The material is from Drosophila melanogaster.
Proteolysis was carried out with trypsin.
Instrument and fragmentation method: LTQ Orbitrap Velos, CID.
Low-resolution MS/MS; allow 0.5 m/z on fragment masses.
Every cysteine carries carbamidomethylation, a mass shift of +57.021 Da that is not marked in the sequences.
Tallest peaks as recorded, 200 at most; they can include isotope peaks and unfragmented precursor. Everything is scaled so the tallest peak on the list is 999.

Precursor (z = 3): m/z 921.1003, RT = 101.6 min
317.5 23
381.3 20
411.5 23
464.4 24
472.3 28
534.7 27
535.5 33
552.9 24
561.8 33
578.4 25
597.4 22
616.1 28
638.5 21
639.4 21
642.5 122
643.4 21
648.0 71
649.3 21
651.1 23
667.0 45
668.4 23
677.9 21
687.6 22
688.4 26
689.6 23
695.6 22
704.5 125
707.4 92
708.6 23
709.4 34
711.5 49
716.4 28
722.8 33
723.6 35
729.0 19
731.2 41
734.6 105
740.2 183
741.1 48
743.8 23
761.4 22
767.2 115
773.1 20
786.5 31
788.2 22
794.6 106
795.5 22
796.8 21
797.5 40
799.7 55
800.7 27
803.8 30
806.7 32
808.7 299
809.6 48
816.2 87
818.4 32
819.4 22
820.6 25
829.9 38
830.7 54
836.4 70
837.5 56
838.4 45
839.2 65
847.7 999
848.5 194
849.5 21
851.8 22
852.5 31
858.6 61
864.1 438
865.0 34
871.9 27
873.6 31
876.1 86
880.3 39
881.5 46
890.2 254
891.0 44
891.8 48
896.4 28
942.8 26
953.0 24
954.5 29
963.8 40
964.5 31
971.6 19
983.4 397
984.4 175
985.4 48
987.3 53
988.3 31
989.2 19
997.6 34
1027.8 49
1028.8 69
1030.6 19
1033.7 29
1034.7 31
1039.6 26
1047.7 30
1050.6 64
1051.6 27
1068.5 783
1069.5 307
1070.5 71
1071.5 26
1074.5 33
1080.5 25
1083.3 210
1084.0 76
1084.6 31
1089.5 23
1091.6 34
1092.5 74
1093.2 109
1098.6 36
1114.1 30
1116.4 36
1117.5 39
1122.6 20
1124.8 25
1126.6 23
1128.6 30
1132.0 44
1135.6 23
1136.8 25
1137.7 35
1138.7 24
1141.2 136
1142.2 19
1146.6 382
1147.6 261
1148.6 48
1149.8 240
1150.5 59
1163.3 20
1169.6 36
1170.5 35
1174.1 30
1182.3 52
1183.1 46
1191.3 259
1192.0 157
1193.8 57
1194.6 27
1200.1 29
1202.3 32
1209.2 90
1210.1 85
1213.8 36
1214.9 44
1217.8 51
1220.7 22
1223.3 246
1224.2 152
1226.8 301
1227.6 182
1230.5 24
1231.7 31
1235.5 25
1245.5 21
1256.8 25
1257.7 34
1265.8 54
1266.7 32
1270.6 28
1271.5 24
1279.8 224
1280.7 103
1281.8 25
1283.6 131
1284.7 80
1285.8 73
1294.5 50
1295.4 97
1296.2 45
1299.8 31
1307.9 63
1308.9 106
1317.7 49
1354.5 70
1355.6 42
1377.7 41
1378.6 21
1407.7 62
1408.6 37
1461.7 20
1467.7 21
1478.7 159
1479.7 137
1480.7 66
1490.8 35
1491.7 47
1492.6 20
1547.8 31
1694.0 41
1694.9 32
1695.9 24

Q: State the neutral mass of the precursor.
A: A neutral mass of 2760.279 Da follows from (m/z − 1.00728) × 3.

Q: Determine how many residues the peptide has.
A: 24 amino acid residues.

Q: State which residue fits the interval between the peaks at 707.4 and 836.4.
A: They sit 129.0 apart, and that matches glutamate (E) (residue mass 129.0).

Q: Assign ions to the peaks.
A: 578.4 (y5+), 707.4 (y6+ +E), 836.4 (y7+ +E), 983.4 (y8+ +F), 1146.6 (y9+ +Y), 1283.6 (y10+ +H), 642.5 (y10++), 1467.7 (y12+ +LA), 734.6 (y12++), 847.7 (y14++ +PE), 1191.3 (y20++), 794.6 (y20+++), 1226.8 (y21++ +A), 1295.4 (y22++ +H), 864.1 (y22+++), 668.4 (b7+), 1068.5 (b10+ +ERD), 1294.5 (b12+ +PE), 1407.7 (b13+ +L), 704.5 (b13++), 1478.7 (b14+ +A), 740.2 (b14++), 808.7 (b15++ +H), 890.2 (b16++ +Y), 1149.8 (b20++), 1223.3 (b21++ +F), 1279.8 (b22++ +L), 708.6 (y6+ 13C), 984.4 (y8+ 13C), 1069.5 (b10+ 13C), 1147.6 (y9+ 13C), 1284.7 (y10+ 13C), 1408.6 (b13+ 13C), 1479.7 (b14+ 13C)

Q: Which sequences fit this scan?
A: ATHATDAERDPELAHYFEENFLGK, 0.99

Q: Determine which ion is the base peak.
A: m/z 847.7 = y14++; the last 14 residues (PELAHYFEENFLGK), charge 2+.

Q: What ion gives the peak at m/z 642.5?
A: The signal at m/z 642.5 is annotated y10++: the last 10 residues (HYFEENFLGK), charge 2+.

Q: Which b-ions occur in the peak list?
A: b7, b10, b12, b13, b14, b15, b16, b20, b21 and b22.